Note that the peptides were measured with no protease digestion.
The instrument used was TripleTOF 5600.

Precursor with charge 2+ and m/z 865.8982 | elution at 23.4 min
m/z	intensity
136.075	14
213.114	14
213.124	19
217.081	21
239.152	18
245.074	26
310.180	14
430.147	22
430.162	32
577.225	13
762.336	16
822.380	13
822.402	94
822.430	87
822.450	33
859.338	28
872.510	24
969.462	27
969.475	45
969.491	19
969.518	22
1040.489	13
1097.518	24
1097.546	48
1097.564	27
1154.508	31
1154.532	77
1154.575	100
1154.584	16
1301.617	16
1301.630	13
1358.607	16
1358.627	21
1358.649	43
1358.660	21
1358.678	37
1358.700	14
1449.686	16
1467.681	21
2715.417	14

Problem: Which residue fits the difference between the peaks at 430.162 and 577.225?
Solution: Spacing 147.063 -> phenylalanine (F), residue mass 147.068.

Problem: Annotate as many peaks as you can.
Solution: 217.081 a(2) | 245.074 b(2) | 430.162 b(4) | 577.225 b(5) | 822.402 y(8) | 969.475 y(9) | 1097.546 y(11) | 1154.575 y(12) | 1301.630 y(13) | 1358.649 y(14) | 1467.681 b(14)

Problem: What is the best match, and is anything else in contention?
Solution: DEQGFGGAFPARSFSTG [confident]